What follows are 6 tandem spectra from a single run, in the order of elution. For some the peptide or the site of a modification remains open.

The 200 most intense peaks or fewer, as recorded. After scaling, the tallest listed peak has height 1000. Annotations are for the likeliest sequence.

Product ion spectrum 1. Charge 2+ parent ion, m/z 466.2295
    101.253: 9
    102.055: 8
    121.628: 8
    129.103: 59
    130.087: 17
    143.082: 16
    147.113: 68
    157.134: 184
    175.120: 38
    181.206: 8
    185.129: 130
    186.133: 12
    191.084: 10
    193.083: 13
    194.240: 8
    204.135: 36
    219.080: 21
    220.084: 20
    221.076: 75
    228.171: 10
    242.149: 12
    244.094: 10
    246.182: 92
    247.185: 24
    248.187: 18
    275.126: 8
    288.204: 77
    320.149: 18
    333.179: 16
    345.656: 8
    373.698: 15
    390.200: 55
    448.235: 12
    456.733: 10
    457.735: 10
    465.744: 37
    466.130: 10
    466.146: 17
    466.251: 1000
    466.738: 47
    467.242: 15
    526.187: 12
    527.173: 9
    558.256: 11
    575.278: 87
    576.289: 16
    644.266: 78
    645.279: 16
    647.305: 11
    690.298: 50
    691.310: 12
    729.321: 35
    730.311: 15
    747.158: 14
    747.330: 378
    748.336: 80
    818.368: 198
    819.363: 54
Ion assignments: 147.113 y1, 204.135 y2, 333.179 y3, 390.200 y4, 575.278 y6, 345.656 y7^2, 747.330 y8, 818.368 y9, 185.129 b2, 242.149 b3, 129.103 y1-H2O, 130.087 y1-NH3, 558.256 y6-NH3, 729.321 y8-H2O, 157.134 a2, 244.094 internal-AGN[Deamidated], 102.055 imm E, 186.133 b2 M+1, 748.336 y8 M+1
Sequences that fit:
- LAGN[Deamidated]GQGEGK, 99%

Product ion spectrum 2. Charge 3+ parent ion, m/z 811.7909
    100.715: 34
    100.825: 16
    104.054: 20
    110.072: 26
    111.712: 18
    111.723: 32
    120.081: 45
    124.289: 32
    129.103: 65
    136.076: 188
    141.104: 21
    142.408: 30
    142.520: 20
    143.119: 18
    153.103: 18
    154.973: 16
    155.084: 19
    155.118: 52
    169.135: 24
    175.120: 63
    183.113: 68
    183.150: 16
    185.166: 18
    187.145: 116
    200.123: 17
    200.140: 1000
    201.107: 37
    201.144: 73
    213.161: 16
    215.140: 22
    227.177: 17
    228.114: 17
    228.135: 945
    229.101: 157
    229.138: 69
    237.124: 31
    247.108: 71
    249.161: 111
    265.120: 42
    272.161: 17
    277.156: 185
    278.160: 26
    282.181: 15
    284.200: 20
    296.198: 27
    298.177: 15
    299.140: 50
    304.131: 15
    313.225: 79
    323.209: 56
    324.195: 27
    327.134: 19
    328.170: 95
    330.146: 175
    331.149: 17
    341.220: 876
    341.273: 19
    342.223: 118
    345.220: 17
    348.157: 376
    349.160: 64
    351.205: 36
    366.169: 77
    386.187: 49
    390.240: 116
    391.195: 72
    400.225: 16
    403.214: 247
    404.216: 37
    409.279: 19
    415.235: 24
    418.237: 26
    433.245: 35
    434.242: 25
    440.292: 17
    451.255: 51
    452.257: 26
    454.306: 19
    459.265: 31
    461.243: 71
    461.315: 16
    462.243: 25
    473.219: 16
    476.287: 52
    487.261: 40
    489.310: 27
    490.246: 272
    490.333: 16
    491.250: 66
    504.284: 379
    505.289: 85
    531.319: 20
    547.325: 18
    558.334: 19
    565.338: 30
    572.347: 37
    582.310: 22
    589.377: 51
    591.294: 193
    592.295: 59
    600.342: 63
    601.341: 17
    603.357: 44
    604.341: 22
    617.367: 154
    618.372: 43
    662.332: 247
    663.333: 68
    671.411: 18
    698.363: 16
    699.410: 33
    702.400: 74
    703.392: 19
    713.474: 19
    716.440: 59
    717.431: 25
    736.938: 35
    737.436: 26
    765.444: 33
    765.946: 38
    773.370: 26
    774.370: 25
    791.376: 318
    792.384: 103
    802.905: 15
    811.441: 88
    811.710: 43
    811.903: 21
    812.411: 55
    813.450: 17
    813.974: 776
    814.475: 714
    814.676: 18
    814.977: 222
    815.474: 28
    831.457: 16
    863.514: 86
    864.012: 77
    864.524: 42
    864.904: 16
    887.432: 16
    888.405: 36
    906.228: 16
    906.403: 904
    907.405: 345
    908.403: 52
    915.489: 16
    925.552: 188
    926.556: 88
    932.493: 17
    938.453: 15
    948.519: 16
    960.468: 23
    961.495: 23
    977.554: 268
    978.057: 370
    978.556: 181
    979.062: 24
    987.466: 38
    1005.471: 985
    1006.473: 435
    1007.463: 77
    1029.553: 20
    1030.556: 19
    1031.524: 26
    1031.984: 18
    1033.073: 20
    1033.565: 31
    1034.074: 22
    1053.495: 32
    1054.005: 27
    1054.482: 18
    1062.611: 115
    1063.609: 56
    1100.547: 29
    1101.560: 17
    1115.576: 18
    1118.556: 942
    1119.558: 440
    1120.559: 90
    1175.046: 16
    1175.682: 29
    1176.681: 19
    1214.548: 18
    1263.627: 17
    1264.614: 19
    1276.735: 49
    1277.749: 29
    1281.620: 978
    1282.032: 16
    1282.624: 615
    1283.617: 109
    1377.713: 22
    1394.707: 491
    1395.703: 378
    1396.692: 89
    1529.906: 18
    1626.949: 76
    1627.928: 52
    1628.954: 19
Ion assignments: 175.120 y1, 713.474 y7, 925.552 y9, 1062.611 y10, 1175.682 y11, 1276.735 y12, 736.938 y14^2, 1529.906 y15, 765.444 y15^2, 1626.949 y16, 813.974 y16^2, 863.514 y17^2, 977.554 y19^2, 265.120 b2, 366.169 b3, 247.108 b2-H2O, 348.157 b3-H2O, 461.243 b4-H2O, 237.124 a2, 104.054 imm M, 110.072 imm H, 136.076 imm Y, 349.160 b3-H2O M+1, 462.243 b4-H2O M+1, 737.436 y14^2 M+1, 765.946 y15^2 M+1, 814.475 y16^2 M+1, 814.977 y16^2 M+2, 815.474 y16^2 M+3, 864.012 y17^2 M+1, 926.556 y9 M+1, 978.057 y19^2 M+1, 978.556 y19^2 M+2, 979.062 y19^2 M+3, 1063.609 y10 M+1, 1176.681 y11 M+1, 1277.749 y12 M+1
Sequences that fit:
- YTTIPMVPGPVTLHPDVLAALAR at M+1, 99%

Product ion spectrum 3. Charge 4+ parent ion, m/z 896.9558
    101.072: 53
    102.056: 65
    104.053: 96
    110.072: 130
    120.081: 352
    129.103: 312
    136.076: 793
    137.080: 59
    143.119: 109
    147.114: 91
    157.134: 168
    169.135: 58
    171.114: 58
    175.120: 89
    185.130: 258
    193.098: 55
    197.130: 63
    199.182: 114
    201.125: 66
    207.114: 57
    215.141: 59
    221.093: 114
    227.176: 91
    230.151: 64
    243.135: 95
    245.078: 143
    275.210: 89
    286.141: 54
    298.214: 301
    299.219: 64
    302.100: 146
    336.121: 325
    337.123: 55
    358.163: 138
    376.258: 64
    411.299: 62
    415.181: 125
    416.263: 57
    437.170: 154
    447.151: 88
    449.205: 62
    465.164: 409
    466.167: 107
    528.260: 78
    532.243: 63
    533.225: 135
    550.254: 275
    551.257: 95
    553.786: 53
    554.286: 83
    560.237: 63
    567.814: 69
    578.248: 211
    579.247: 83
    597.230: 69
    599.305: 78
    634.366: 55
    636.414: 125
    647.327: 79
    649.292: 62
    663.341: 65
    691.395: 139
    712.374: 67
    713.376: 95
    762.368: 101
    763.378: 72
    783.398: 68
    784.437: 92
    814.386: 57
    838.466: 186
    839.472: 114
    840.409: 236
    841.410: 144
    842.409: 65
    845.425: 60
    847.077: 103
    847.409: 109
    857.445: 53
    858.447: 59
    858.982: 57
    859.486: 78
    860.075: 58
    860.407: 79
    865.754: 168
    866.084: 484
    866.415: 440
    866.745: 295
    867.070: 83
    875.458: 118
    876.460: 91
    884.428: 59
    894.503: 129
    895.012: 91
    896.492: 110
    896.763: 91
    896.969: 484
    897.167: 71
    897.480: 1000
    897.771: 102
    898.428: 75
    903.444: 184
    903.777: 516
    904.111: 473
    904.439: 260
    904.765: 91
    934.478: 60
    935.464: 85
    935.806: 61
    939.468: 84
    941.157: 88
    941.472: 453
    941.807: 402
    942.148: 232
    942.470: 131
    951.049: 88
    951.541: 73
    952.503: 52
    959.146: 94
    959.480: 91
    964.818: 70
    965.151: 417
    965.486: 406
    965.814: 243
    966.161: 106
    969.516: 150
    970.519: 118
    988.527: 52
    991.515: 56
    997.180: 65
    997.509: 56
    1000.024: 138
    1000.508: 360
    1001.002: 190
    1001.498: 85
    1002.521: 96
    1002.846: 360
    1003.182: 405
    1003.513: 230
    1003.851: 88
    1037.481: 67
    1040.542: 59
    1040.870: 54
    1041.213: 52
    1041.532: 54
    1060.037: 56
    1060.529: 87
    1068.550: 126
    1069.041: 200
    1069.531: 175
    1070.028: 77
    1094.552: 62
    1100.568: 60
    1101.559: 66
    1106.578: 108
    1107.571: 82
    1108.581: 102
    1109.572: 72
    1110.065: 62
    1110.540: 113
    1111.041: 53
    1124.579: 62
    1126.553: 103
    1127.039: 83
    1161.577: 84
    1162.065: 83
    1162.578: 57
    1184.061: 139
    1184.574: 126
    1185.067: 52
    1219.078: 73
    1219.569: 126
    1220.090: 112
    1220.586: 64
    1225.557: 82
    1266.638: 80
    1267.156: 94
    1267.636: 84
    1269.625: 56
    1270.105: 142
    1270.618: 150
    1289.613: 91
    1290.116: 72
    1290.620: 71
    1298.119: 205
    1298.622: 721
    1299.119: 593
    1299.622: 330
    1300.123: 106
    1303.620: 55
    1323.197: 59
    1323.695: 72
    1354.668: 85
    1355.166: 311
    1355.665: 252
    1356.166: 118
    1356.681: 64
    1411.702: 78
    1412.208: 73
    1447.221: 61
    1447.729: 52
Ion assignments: 147.114 y1, 275.210 y2, 376.258 y3, 636.414 y5, 838.466 y7, 969.516 y8, 1106.578 y9, 553.786 y9^2, 1000.024 y16^2, 1068.550 y17^2, 1219.078 y20^2, 1269.625 y21^2, 1298.119 y22^2, 865.754 y22^3, 1354.668 y23^2, 903.444 y23^3, 964.818 y25^3, 1002.521 y26^3, 221.093 b2, 336.121 b3, 465.164 b4, 578.248 b5, 762.368 b7, 875.458 b8, 988.527 b9, 129.103 y1-H2O, 952.503 y8-NH3, 1060.037 y17-NH3^2, 1289.613 y22-NH3^2, 447.151 b4-H2O, 560.237 b5-H2O, 857.445 b8-H2O, 1298.622 b23-H2O^2, 193.098 a2, 437.170 a4, 550.254 a5, 298.214 internal-ILA, 302.100 internal-GDE, 358.163 internal-DEI, 411.299 internal-ILAL, 102.056 imm E, 104.053 imm M, 110.072 imm H, 120.081 imm F, 136.076 imm Y, 137.080 imm Y M+1, 299.219 internal-ILA M+1, 337.123 b3 M+1, 466.167 b4 M+1, 551.257 a5 M+1, 554.286 y9^2 M+1, 579.247 b5 M+1, 763.378 b7 M+1, 839.472 y7 M+1, 858.447 b8-H2O M+1, 866.084 y22^3 M+1, 866.415 y22^3 M+2, 866.745 y22^3 M+3, 876.460 b8 M+1, 903.777 y23^3 M+1, 904.111 y23^3 M+2, 904.439 y23^3 M+3, 965.151 y25^3 M+1, 965.486 y25^3 M+2, 965.814 y25^3 M+3, 970.519 y8 M+1, 1060.529 y17-NH3^2 M+1, 1107.571 y9 M+1, 1108.581 y9 M+2, 1219.569 y20^2 M+1, 1290.116 y22-NH3^2 M+1, 1290.620 y22-NH3^2 M+2, 1299.119 b23-H2O^2 M+1, 1299.622 b23-H2O^2 M+2, 1300.123 b23-H2O^2 M+3, 1355.166 y23^2 M+1, 1355.665 y23^2 M+2, 1356.166 y23^2 M+3
Sequences that fit:
- YGDEILALLGTADDHPVLHEMWHMSDLFTKK at M+2, 90%

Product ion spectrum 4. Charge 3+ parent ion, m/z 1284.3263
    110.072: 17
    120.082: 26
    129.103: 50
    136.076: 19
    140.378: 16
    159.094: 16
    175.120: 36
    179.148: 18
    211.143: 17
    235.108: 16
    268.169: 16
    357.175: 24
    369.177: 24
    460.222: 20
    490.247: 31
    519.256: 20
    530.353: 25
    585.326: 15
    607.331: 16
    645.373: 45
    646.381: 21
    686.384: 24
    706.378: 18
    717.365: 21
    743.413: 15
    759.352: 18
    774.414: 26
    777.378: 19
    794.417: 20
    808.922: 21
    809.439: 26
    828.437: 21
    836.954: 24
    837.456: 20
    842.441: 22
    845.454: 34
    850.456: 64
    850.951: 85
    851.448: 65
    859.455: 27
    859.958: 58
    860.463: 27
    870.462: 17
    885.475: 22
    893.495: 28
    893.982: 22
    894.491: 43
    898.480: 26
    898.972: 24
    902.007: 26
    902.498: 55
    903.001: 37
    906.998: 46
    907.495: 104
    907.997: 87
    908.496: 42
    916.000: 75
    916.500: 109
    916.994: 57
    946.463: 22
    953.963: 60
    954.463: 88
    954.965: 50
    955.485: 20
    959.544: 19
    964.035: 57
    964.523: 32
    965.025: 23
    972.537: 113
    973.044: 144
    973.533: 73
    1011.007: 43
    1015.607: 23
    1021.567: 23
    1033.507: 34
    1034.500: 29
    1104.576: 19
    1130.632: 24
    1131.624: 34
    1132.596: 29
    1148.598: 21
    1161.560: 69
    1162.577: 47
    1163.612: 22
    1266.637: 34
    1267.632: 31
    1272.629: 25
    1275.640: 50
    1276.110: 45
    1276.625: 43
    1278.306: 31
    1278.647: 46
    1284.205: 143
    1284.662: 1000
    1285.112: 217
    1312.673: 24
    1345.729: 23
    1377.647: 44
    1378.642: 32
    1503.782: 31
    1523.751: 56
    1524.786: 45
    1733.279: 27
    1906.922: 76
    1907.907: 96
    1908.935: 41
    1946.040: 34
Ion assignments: 175.120 y1, 490.247 y3, 717.365 y5, 946.463 y7, 1033.507 y8, 1161.560 y10, 1377.647 y12, 1906.922 y17, 953.963 y17^2, 530.353 b4, 645.373 b5, 774.414 b6, 902.498 b7, 1015.607 b8, 1130.632 b9, 686.384 b12^2, 808.922 b14^2, 859.455 b15^2, 916.000 b16^2, 972.537 b17^2, 585.326 y4-H2O, 885.475 b7-NH3, 850.456 b15-H2O^2, 850.951 b15-NH3^2, 906.998 b16-H2O^2, 907.495 b16-NH3^2, 964.035 b17-NH3^2, 1278.306 precursor-NH3^3, 211.143 internal-IP, 460.222 internal-IMNT, 120.082 imm F, 159.094 imm W, 646.381 b5 M+1, 851.448 b15-NH3^2 M+1, 859.958 b15^2 M+1, 860.463 b15^2 M+2, 907.997 b16-NH3^2 M+1, 908.496 b16-NH3^2 M+2, 916.500 b16^2 M+1, 916.994 b16^2 M+2, 954.463 y17^2 M+1, 954.965 y17^2 M+2, 973.044 b17^2 M+1, 1278.647 precursor-NH3^3 M+1, 1378.642 y12 M+1
Sequences that fit:
- RLFLDEKLDAGIMNTIIPLSTMTN[Deamidated]GASTQNLWER at M+1, 90%

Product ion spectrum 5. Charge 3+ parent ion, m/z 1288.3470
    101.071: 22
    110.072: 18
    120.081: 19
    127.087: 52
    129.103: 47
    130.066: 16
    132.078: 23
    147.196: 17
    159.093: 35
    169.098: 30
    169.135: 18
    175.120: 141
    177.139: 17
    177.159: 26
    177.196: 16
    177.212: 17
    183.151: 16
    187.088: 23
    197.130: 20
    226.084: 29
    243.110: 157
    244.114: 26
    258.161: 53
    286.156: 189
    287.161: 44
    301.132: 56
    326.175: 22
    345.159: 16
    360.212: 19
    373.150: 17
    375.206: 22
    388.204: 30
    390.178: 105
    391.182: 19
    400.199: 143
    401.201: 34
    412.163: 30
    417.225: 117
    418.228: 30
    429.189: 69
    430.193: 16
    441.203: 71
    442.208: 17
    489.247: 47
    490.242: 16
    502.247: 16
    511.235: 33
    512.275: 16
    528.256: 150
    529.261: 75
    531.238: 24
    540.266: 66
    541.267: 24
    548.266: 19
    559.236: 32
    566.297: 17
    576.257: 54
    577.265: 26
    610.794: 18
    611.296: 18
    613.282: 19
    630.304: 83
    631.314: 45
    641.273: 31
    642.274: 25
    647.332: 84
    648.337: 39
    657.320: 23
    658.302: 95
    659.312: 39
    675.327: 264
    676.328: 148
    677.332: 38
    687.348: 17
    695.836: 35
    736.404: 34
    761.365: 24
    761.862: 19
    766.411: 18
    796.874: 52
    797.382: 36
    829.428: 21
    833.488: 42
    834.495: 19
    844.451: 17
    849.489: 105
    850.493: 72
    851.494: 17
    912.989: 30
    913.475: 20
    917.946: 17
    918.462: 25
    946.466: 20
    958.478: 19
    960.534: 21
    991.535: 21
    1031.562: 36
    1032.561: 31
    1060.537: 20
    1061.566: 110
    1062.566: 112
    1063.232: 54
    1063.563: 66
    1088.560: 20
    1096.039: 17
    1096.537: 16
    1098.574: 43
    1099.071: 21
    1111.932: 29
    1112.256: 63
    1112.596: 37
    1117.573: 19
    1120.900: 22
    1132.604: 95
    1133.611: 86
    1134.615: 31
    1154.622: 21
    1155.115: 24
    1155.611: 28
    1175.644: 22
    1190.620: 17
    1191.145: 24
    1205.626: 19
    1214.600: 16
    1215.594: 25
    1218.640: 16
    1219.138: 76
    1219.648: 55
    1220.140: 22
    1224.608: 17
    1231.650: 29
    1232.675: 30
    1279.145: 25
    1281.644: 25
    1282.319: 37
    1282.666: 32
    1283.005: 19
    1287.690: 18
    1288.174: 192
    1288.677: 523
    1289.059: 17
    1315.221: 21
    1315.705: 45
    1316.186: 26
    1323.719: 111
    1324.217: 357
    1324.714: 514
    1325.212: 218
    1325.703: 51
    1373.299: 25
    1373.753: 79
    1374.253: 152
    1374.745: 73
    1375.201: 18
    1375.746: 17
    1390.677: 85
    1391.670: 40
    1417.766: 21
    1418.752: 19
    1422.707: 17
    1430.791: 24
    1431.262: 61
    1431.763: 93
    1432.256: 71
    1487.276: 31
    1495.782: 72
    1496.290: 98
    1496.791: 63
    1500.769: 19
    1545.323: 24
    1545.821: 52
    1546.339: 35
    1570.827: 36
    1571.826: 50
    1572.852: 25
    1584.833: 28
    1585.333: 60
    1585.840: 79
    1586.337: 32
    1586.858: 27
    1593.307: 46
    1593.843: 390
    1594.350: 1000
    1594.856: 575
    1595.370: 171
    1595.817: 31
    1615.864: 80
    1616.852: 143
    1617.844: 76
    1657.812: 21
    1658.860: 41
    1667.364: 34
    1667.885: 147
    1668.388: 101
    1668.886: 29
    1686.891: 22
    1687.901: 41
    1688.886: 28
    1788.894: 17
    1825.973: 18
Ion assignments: 175.120 y1, 566.297 y4, 736.404 y6, 849.489 y7, 1061.566 y9, 1132.604 y10, 1231.650 y11, 1417.766 y12, 1615.864 y14, 1686.891 y15, 1098.574 y20^2, 1190.620 y22^2, 1219.138 y23^2, 1324.217 y25^2, 1373.753 y26^2, 1431.262 y27^2, 1495.782 y28^2, 1545.323 y29^2, 1593.843 y30^2, 1667.364 y31^2, 286.156 b2, 400.199 b3, 528.256 b4, 675.327 b5, 1214.600 b10, 1500.769 y13-H2O, 1315.221 y25-H2O^2, 1315.705 y25-NH3^2, 1487.276 y28-NH3^2, 1584.833 y30-H2O^2, 1585.333 y30-NH3^2, 1658.860 y31-NH3^2, 511.235 b4-NH3, 657.320 b5-H2O, 658.302 b5-NH3, 258.161 a2, 647.332 a5, 1281.644 precursor-H2O^3, 169.098 internal-AP, 169.135 internal-PV-CO, 197.130 internal-PV, 243.110 internal-NQ, 301.132 internal-WN, 326.175 internal-PVE, 390.178 internal-NQF, 429.189 internal-WNQ, 441.203 internal-PVED, 540.266 internal-PVEDV, 576.257 internal-WNQF, 101.071 imm Q, 110.072 imm H, 120.081 imm F, 159.093 imm W, 244.114 internal-NQ M+1, 287.161 b2 M+1, 391.182 internal-NQF M+1, 401.201 b3 M+1, 430.193 internal-WNQ M+1, 442.208 internal-PVED M+1, 529.261 b4 M+1, 541.267 internal-PVEDV M+1, 577.265 internal-WNQF M+1, 648.337 a5 M+1, 676.328 b5 M+1, 677.332 b5 M+2, 850.493 y7 M+1, 851.494 y7 M+2, 1062.566 y9 M+1, 1063.563 y9 M+2, 1099.071 y20^2 M+1, 1133.611 y10 M+1, 1134.615 y10 M+2, 1215.594 b10 M+1, 1219.648 y23^2 M+1, 1220.140 y23^2 M+2, 1324.714 y25^2 M+1, 1325.212 y25^2 M+2, 1325.703 y25^2 M+3, 1374.253 y26^2 M+1, 1374.745 y26^2 M+2, 1431.763 y27^2 M+1, 1432.256 y27^2 M+2, 1496.290 y28^2 M+1, 1496.791 y28^2 M+2, 1545.821 y29^2 M+1, 1585.840 y30-NH3^2 M+1, 1586.337 y30-NH3^2 M+2, 1594.350 y30^2 M+1, 1594.856 y30^2 M+2, 1595.370 y30^2 M+3, 1687.901 y15 M+1
Sequences that fit:
- VWNQFPVEDVPIGALTN[Deamidated]GVHAPTWVAPDIGLLYDR at M+2, 90%

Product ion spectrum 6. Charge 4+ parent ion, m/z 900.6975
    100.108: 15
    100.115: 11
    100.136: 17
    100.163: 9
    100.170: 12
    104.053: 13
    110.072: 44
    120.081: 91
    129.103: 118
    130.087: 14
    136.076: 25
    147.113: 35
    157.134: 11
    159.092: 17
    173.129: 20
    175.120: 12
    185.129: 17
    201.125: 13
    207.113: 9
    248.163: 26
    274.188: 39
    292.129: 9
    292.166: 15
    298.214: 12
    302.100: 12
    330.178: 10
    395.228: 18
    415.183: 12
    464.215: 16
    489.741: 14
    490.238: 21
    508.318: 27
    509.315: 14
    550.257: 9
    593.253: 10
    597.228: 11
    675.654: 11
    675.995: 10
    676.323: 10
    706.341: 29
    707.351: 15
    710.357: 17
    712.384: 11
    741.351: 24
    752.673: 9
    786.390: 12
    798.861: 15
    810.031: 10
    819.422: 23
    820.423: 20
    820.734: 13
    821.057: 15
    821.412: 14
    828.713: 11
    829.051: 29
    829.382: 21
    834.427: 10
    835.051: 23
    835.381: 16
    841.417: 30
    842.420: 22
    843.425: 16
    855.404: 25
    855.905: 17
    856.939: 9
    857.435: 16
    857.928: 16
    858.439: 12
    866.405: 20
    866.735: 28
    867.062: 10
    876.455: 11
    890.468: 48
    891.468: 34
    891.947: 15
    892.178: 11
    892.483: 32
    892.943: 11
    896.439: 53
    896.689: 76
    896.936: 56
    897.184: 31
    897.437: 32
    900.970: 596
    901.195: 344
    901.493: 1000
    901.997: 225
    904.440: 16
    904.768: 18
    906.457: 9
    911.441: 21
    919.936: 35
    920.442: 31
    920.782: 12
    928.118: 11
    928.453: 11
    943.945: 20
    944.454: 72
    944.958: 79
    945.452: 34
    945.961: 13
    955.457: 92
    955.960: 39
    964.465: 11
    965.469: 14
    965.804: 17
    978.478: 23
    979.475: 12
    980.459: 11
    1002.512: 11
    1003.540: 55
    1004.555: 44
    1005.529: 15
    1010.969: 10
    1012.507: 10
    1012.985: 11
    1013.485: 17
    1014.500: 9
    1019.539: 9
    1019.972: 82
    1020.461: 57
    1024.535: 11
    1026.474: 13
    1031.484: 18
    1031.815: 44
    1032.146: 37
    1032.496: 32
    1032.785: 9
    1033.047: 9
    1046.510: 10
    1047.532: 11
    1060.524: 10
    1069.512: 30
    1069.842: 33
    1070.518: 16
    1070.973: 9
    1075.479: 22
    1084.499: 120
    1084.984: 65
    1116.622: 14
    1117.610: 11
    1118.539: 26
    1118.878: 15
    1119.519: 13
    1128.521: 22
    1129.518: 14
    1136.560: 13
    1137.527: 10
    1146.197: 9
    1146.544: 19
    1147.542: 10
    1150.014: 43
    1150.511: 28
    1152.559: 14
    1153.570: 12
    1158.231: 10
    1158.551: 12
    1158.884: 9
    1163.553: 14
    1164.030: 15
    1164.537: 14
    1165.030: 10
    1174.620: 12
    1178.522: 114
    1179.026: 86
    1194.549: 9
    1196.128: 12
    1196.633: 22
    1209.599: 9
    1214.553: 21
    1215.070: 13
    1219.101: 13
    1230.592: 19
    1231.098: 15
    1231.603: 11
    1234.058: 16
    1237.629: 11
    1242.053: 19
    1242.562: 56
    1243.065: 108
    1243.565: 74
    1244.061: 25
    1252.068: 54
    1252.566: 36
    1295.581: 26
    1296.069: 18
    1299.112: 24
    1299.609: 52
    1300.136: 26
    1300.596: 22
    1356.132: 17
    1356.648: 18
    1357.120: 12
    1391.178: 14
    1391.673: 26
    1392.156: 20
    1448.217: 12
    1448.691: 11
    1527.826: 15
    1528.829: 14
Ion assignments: 147.113 y1, 248.163 y2, 395.228 y3, 508.318 y4, 841.417 y7, 978.478 y8, 489.741 y8^2, 1295.581 y10, 943.945 y15^2, 1242.053 y21^2, 292.166 b2, 464.215 b4, 593.253 b5, 706.341 b6, 819.422 b7, 890.468 b8, 1003.540 b9, 1116.622 b10, 856.939 b16^2, 1152.559 b21^2, 129.103 y1-H2O, 130.087 y1-NH3, 896.439 b17-H2O^2, 1002.512 b19-H2O^2, 1209.599 b22-NH3^2, 298.214 internal-ILA, 302.100 internal-GDE, 415.183 internal-GDEI, 104.053 imm M, 110.072 imm H, 120.081 imm F, 136.076 imm Y, 159.092 imm W, 490.238 y8^2 M+1, 820.423 b7 M+1, 842.420 y7 M+1, 843.425 y7 M+2, 857.435 b16^2 M+1, 891.468 b8 M+1, 896.936 b17-H2O^2 M+1, 897.437 b17-H2O^2 M+2, 944.454 y15^2 M+1, 944.958 y15^2 M+2, 945.452 y15^2 M+3, 979.475 y8 M+1, 1242.562 y21^2 M+1, 1243.065 y21^2 M+2, 1243.565 y21^2 M+3
Sequences that fit:
- KYGDEILALLGTADDHPVLH[Oxidation]EMWHMSDLFTK at M+1, 45%
- KYGDEILALLGTADDHPVLHEM[Oxidation]WHMSDLFTK at M+1, 25%
- KYGDEILALLGTADDHPVLHEMW[Oxidation]HMSDLFTK at M+1, 10%
- KYGDEILALLGTADDHP[Oxidation]VLHEMWHMSDLFTK at M+1, 10%
Same sequence; the site is what is uncertain.

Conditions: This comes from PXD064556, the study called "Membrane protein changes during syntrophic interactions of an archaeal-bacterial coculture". Organisms in this study: Nitratidesulfovibrio vulgaris str. Hildenborough and Methanococcus maripaludis S2. Recorded for this sample: material: whole cells; medium: CCMA medium, anaerobic, 37 °C; time: stationary phase. The protein sample was treated with trypsin for digestion. Instrument used: Orbitrap Exploris 480. Fragmentation used: HCD.